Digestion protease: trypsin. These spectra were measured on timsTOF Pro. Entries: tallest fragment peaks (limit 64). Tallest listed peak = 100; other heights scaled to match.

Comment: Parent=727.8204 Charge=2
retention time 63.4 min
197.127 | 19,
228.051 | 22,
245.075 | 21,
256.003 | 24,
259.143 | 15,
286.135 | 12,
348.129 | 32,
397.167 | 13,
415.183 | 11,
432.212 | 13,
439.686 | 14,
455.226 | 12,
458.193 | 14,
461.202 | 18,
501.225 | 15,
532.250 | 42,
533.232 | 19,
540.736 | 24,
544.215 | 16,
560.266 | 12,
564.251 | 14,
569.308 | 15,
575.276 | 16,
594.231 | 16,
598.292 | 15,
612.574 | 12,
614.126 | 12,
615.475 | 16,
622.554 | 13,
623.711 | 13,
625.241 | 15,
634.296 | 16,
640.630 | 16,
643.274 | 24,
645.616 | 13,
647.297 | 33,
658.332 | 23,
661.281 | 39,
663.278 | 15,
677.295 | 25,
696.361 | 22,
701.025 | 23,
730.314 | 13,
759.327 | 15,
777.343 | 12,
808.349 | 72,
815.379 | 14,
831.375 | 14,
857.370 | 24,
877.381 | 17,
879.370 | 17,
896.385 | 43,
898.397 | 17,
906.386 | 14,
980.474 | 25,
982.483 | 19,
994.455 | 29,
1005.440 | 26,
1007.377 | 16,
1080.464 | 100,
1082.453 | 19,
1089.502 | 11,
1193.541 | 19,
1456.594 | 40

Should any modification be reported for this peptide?
Reportable modification: yes; oxidation on M1.

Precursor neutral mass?
In daltons, 1453.626, from (m/z − 1.00728) × 2.

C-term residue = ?
Glutamate (E)

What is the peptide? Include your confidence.
M[Oxidation]AELAEFSQGLNE
Chance of being right: 99%
Lower-ranked matches: none in contention

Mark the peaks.
- 245.075: y2-NH3
- 348.129: b3
- 415.183: y4-NH3
- 432.212: y4
- 461.202: b4
- 532.250: b5
- 560.266: y5
- 643.274: b6-H2O
- 647.297: y6
- 661.281: b6
- 777.343: y7-NH3
- 808.349: b7
- 877.381: b8-H2O
- 906.386: y8-NH3
- 994.455: y9
- 1005.440: b9-H2O
- 1080.464: b10
- 1089.502: y10-H2O
- 1193.541: b11

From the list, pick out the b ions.
b3, b4, b5, b6, b7, b10 and b11.

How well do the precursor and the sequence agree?
The expected m/z is 727.8270, making the error -9.1 ppm.

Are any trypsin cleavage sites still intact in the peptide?
No.